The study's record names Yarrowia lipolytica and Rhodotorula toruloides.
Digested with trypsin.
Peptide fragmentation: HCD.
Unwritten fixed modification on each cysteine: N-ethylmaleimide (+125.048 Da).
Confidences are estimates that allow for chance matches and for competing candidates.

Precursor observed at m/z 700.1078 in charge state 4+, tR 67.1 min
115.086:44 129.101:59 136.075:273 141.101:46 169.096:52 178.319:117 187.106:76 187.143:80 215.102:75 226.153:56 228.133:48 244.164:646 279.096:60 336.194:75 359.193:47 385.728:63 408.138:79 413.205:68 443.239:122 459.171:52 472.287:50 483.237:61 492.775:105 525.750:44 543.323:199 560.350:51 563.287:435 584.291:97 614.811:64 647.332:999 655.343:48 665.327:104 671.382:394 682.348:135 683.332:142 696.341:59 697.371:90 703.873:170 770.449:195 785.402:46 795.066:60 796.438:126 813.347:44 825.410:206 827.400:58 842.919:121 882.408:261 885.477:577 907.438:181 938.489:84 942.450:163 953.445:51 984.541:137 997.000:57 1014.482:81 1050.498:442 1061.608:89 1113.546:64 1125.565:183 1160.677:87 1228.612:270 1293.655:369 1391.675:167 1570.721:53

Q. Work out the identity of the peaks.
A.
  244.16 y2 +PK
  359.19 y3 +D
  1125.57 y10
  563.29 y10^2+
  1293.66 y12 +PA
  647.33 y12^2+
  703.87 y13^2+ +I
  785.40 y14^2+ +Y
  842.92 y15^2+ +D
  907.44 y16^2+ +E
  1014.48 y18^2+ +DV
  472.29 b4
  543.32 b5 +A
  671.38 b6 +Q
  336.19 b6^2+
  770.45 b7 +V
  385.73 b7^2+
  885.48 b8 +D
  443.24 b8^2+
  984.54 b9 +V
  492.78 b9^2+
  1228.61 b11 +ED
  614.81 b11^2+
  1391.68 b12 +Y
  696.34 b12^2+
  129.10 y1-H2O
  226.15 y2-H2O
  413.21 y4-NH3
  228.13 b4-NH3^2+
  141.10 int(PA-CO)
  169.10 int(PA)
  187.11 int(VD-CO)
  215.10 int(VD)
  279.10 int(DY)
  408.14 int(EDY)
  459.17 int(DVED)
  136.08 imm Y

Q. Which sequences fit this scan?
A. RITTAQVDVEDYIPAPGHQYLADPK (99%)

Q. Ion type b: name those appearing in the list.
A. b4, b5, b6, b7, b8, b9, b11 and b12.

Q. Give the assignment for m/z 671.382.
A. The signal at m/z 671.382 is annotated b6: the first 6 residues (RITTAQ), charge 1+.